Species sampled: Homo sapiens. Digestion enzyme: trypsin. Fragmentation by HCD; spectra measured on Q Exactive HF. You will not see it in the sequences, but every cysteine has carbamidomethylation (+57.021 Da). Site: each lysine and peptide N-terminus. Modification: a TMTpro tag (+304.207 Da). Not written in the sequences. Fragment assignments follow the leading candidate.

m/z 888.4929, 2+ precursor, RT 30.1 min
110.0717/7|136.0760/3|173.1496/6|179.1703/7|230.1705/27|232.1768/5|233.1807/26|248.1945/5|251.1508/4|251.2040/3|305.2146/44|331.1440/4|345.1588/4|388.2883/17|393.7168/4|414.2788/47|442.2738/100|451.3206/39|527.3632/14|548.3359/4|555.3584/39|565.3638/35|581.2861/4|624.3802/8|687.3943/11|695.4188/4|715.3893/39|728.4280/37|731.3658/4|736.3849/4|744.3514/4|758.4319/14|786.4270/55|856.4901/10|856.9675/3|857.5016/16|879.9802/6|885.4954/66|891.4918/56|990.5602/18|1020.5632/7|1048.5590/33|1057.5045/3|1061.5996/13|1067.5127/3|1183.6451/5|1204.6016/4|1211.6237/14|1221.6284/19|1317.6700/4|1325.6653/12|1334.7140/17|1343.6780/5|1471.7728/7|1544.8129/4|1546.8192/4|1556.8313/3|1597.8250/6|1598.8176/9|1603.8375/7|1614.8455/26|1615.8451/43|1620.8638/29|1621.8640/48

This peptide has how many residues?
A total of 9 residues.

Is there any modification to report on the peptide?
No, none to report.

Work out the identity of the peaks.
| m/z | ion |
|---|---|
| 451.3206 | y1 |
| 565.3638 | y2 |
| 728.4280 | y3 |
| 891.4918 | y4 |
| 990.5602 | y5 |
| 1061.5996 | y6 |
| 1221.6284 | y7 |
| 1334.7140 | y8 |
| 442.2738 | b1 |
| 555.3584 | b2 |
| 715.3893 | b3 |
| 786.4270 | b4 |
| 393.7168 | b4²⁺ |
| 885.4954 | b5 |
| 1048.5590 | b6 |
| 1211.6237 | b7 |
| 1325.6653 | b8 |
| 548.3359 | y2-NH3 |
| 1204.6016 | y7-NH3 |
| 414.2788 | a1 |
| 527.3632 | a2 |
| 687.3943 | a3 |
| 758.4319 | a4 |
| 857.5016 | a5 |
| 1020.5632 | a6 |
| 879.9802 | prec-NH3²⁺ |
| 331.1440 | internal CAV |
| 345.1588 | internal LCA |
| 110.0717 | immonium H |
| 136.0760 | immonium Y |
| 305.2146 | whole tag |

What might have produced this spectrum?
HLCAVYYNK
Reliability: high

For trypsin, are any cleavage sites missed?
Missed cleavages: none.

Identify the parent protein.
Phenylalanine--tRNA ligase beta subunit (FARSB, Q9NSD9), residues 496 to 504.

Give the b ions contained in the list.
b1, b2, b3, b4, b5, b6, b7 and b8.